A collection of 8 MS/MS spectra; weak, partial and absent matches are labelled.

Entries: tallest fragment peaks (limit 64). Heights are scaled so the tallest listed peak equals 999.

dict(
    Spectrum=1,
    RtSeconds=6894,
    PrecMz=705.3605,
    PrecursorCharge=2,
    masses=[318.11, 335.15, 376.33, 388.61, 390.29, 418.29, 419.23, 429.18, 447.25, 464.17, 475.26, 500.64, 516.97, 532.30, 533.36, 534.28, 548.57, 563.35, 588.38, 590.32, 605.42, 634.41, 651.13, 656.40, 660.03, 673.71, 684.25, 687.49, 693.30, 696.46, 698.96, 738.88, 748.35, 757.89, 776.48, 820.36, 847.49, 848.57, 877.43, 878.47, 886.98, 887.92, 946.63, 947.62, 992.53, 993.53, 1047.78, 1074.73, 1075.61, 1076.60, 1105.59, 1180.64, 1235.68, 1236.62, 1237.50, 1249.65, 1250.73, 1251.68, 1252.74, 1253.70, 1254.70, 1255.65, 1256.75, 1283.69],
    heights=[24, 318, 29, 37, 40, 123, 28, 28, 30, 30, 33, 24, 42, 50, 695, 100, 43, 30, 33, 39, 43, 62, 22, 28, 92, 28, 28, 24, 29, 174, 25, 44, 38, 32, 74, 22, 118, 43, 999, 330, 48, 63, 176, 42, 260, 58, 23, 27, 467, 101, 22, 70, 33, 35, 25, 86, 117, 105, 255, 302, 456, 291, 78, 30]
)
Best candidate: [+304.2071]-IN[+0.9840]GWAVEC[+57.0215]R
Confidence: near certain, 98%
Modifications: a TMTpro tag on the N-terminus, deamidation on N2 and carbamidomethylation on C8
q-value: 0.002
Neutral mass: 1408.706 Da
Marked peaks: 318.11 (y2-NH3); 335.15 (y2); 390.29 (a1); 418.29 (b1); 419.23 (b1 isotope); 447.25 (y3-NH3); 464.17 (y3); 533.36 (b2); 534.28 (b2 isotope); 563.35 (y4); 590.32 (b3); 634.41 (y5); 696.46 (prec-H2O^2+); 776.48 (b4); 820.36 (y6); 847.49 (b5); 848.57 (b5 isotope); 877.43 (y7); 878.47 (y7 isotope); 946.63 (b6); 947.62 (b6 isotope); 992.53 (y8); 993.53 (y8 isotope); 1075.61 (b7); 1076.60 (b7 isotope); 1235.68 (b8)

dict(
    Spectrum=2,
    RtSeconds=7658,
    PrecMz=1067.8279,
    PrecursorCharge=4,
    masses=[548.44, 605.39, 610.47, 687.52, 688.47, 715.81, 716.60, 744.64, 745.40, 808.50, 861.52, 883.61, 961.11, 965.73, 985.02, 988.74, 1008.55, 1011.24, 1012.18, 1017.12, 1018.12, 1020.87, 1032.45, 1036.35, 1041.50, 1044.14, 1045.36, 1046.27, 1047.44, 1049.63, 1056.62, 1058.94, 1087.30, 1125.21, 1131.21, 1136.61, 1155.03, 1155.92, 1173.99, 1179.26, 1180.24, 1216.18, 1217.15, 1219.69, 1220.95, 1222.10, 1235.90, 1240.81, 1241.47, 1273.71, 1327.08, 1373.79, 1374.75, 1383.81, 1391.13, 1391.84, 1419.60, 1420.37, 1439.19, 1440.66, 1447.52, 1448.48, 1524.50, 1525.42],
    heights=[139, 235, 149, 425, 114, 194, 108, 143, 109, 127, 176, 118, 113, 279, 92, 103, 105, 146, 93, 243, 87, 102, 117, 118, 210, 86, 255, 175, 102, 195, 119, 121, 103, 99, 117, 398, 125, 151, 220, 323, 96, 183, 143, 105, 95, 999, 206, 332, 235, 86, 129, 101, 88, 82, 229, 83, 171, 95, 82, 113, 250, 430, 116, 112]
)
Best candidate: unknown
Neutral mass: 4267.282 Da

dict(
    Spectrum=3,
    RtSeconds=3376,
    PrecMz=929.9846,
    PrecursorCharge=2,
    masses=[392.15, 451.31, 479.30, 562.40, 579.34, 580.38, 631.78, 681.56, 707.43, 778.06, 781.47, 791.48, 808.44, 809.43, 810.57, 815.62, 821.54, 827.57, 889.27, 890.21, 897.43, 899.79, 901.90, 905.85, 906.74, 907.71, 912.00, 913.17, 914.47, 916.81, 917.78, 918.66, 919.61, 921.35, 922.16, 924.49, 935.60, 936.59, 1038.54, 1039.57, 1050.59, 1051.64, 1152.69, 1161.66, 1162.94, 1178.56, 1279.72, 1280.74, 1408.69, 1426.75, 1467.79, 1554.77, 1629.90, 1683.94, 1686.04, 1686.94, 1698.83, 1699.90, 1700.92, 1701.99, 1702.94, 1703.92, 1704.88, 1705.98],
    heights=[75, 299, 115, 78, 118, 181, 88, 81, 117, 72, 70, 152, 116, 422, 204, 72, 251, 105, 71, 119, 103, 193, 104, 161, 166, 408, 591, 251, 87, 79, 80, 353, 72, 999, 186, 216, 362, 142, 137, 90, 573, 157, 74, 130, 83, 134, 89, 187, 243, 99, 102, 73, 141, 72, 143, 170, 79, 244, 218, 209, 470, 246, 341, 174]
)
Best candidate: [+304.2071]-SSTTQN[+0.9840]NNQQK[+304.2071]
Confidence: very likely, 95%
Close rivals: [+304.2071]-SSTTQNN[+0.9840]NQQK[+304.2071] - long shot, 5%
Modifications: a TMTpro tag on the N-terminus, deamidation on N6 and a TMTpro tag on K11
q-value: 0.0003
Neutral mass: 1857.955 Da
Marked peaks (best match): 392.15 (b1); 451.31 (y1 or a2); 479.30 (b2); 579.34 (y2); 580.38 (b3); 681.56 (b4); 707.43 (y3); 781.47 (a5); 791.48 (b5-H2O); 809.43 (b5); 810.57 (b5 isotope); 821.54 (y4); 921.35 (prec-H2O^2+); 924.49 (b6); 935.60 (y5); 936.59 (y5 isotope); 1038.54 (b7); 1039.57 (b7 isotope); 1050.59 (y6); 1051.64 (y6 isotope); 1152.69 (b8); 1161.66 (y7-NH3); 1178.56 (y7); 1279.72 (y8); 1280.74 (b9); 1408.69 (b10); 1467.79 (y10)

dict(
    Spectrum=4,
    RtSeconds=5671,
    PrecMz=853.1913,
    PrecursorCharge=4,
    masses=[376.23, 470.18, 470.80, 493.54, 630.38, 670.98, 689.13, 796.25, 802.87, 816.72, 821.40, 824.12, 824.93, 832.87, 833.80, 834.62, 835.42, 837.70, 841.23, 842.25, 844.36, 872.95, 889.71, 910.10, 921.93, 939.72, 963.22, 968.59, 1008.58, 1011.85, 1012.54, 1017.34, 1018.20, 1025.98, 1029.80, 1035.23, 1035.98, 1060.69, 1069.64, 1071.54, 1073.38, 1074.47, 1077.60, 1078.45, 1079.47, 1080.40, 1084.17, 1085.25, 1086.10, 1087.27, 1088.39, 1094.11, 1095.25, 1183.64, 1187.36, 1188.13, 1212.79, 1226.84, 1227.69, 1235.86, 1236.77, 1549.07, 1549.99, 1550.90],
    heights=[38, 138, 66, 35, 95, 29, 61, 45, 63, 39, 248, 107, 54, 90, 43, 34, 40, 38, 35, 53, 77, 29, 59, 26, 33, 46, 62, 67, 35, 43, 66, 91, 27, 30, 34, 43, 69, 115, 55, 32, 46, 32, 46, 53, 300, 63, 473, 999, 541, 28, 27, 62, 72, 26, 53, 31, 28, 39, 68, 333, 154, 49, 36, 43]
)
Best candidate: [+304.2071]-AMK[+304.2071]PPGGESSNLFGSPEEATPSSRPNR isolated at M+1
Confidence: toss-up, 50%
Close rivals: [+304.2071]-AMK[+304.2071]PPGGESSNLFGSPEEATPSSRPN[+0.9840]R - long shot, 25%; [+304.2071]-AMK[+304.2071]PPGGESSN[+0.9840]LFGSPEEATPSSRPNR - long shot, 5%
Neutral mass: 3408.736 Da (M+1 peak)
Marked peaks (best match): 376.23 (b1); 470.18 (b3^2+); 824.12 (y24^3+ or b11-H2O^2+); 832.87 (b11^2+); 872.95 (y16^2+); 939.72 (b3); 963.22 (b13^2+); 1017.34 (y19^2+); 1212.79 (b18^2+); 1235.86 (y24^2+); 1550.90 (b10)

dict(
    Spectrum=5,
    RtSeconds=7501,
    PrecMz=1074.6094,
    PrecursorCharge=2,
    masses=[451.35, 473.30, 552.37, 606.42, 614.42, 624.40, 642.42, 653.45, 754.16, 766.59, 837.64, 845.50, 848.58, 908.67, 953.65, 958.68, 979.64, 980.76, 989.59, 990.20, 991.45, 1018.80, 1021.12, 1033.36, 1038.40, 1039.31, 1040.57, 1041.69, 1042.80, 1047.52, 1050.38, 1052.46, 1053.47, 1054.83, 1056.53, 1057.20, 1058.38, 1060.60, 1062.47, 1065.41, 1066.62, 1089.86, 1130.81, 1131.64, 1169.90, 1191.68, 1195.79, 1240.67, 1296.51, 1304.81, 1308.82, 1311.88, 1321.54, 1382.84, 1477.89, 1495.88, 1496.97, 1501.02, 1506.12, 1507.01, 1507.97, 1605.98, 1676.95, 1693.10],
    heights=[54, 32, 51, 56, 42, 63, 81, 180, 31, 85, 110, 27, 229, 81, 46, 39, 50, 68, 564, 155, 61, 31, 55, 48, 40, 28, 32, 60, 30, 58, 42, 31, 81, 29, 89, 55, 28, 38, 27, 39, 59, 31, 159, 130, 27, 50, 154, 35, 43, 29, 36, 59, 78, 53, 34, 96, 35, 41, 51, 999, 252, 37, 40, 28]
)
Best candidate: GIPSTSVPTLESAAAITTK[+304.2071]
Confidence: near certain, 99%
Modifications: a TMTpro tag on K19
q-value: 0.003
Neutral mass: 2147.204 Da
Marked peaks: 451.35 (y1); 552.37 (y2); 614.42 (a7); 624.40 (b7-H2O); 642.42 (b7); 653.45 (y3); 754.16 (y12^2+); 766.59 (y4); 837.64 (y5); 908.67 (y6); 953.65 (b10); 979.64 (y7); 989.59 (y17^2+); 1195.79 (y9); 1240.67 (b13); 1308.82 (y10); 1311.88 (b14); 1382.84 (b15); 1477.89 (b16-H2O); 1495.88 (b16); 1496.97 (b16 isotope); 1507.01 (y12); 1507.97 (y12 isotope); 1605.98 (y13); 1693.10 (y14)

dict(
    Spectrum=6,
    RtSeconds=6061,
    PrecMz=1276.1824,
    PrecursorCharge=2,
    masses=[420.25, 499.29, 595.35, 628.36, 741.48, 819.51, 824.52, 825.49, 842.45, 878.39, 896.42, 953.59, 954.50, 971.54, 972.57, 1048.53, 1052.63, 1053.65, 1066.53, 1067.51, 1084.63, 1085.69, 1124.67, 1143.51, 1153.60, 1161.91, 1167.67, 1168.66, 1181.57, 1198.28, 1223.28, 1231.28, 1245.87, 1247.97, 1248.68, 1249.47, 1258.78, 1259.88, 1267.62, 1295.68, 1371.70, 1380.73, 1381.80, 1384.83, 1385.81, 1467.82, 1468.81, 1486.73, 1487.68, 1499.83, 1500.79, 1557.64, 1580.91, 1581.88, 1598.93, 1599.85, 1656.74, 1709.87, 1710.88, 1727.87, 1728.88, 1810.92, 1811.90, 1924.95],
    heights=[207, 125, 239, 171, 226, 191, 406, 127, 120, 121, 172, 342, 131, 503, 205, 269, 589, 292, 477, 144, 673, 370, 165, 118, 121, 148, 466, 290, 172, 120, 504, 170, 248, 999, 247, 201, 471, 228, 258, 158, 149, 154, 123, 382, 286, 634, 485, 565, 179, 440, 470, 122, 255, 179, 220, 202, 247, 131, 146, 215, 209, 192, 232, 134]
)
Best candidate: [+304.2071]-H[+57.0215]ELTEISNVDVETQSGK[+304.2071]
Confidence: very likely, 85%
Modifications: a TMTpro tag on the N-terminus, carbamidomethylation on H1 and a TMTpro tag on K17
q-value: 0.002
Neutral mass: 2550.350 Da
Marked peaks: 499.29 (b1); 595.35 (y3); 628.36 (b2); 741.48 (b3); 824.52 (y5); 825.49 (y5 isotope); 842.45 (b4); 953.59 (y6); 954.50 (y6 isotope); 971.54 (b5); 972.57 (b5 isotope); 1052.63 (y7); 1053.65 (y7 isotope); 1084.63 (b6); 1085.69 (b6 isotope); 1153.60 (b7-H2O); 1167.67 (y8); 1168.66 (y8 isotope); 1248.68 (y9-H2O); 1380.73 (y10); 1381.80 (y10 isotope); 1384.83 (b9); 1385.81 (b9 isotope); 1467.82 (y11); 1468.81 (y11 isotope); 1499.83 (b10); 1500.79 (b10 isotope); 1580.91 (y12); 1598.93 (b11); 1599.85 (b11 isotope); 1709.87 (y13 or b12-H2O); 1727.87 (b12); 1728.88 (b12 isotope); 1810.92 (y14 or b13-H2O); 1811.90 (b13-NH3)

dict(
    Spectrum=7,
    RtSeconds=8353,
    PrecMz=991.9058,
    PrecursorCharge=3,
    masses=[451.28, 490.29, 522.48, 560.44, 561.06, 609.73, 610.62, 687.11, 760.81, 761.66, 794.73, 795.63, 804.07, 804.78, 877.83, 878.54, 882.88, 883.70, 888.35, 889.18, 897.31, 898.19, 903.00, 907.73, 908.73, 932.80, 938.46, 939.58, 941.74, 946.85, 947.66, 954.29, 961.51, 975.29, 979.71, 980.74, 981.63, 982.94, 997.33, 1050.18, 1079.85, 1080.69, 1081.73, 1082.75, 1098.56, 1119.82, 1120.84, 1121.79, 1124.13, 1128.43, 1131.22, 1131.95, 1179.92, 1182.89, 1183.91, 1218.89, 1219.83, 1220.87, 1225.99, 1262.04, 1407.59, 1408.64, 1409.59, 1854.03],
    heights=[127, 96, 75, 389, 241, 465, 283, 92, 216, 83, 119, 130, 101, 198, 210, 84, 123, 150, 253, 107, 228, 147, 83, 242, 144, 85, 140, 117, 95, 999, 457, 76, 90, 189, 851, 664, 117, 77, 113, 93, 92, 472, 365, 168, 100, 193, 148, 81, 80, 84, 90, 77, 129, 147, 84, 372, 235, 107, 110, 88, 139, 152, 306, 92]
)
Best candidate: [+304.2071]-GK[+304.2071]IPDVPGFSWVTPC[+57.0215]ISAK[+304.2071] isolated at M+2
Confidence: near certain, 99%
Modifications: a TMTpro tag on the N-terminus, a TMTpro tag on K2, carbamidomethylation on C15 and a TMTpro tag on K19
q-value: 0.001
Neutral mass: 2972.696 Da (M+2 peak)
Marked peaks: 451.28 (y1); 490.29 (y6^2+); 522.48 (y2); 560.44 (b5^2+); 609.73 (y3 or b6^2+); 687.11 (b8^2+); 760.81 (b9^2+); 794.73 (b2); 804.07 (b10^2+); 877.83 (y13^2+); 888.35 (b11-H2O^2+); 897.31 (b11^2+); 907.73 (b3); 908.73 (b3 isotope); 946.85 (b12^2+); 979.71 (y6); 980.74 (y6 isotope); 997.33 (b13^2+); 1080.69 (y7); 1081.73 (y7 isotope); 1119.82 (b5); 1120.84 (b5 isotope); 1179.92 (y8); 1218.89 (b6); 1219.83 (b6 isotope); 1225.99 (b17^2+)

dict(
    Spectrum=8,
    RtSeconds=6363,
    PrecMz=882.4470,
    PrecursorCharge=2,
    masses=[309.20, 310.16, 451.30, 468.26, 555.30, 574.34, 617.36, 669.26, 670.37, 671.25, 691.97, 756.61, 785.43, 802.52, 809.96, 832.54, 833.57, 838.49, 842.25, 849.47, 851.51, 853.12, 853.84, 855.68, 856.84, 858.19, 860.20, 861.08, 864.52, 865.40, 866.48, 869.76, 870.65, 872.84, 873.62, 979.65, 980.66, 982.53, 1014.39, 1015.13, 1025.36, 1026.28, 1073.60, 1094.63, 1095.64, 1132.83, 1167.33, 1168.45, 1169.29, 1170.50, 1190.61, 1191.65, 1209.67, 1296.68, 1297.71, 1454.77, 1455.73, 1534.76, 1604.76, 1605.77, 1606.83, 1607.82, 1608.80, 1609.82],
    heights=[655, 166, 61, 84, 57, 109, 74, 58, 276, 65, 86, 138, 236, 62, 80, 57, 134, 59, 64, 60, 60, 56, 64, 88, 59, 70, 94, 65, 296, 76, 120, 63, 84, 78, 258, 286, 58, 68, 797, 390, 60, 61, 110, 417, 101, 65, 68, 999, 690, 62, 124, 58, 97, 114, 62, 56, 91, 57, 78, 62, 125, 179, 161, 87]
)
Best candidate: [+304.2071]-YSN[+0.9840]DLYELQASR
Confidence: near certain, 99%
Modifications: a TMTpro tag on the N-terminus and deamidation on N3
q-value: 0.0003
Neutral mass: 1762.879 Da
Marked peaks: 468.26 (b1); 555.30 (b2); 574.34 (y5); 670.37 (b3); 671.25 (b3 isotope); 785.43 (b4); 849.47 (y7-NH3); 866.48 (y7); 870.65 (a5); 873.62 (prec-H2O^2+); 979.65 (y8); 980.66 (y8 isotope); 1094.63 (y9); 1095.64 (y9 isotope); 1190.61 (b7); 1209.67 (y10); 1296.68 (y11); 1297.71 (y11 isotope)

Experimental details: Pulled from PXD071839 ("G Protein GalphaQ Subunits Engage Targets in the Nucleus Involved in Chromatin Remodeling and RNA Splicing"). The sample originates from Homo sapiens. The protease here was trypsin. Mass spectrometer Orbitrap Fusion, fragmentation CID. The fragment scans are low resolution (about ±0.5 m/z).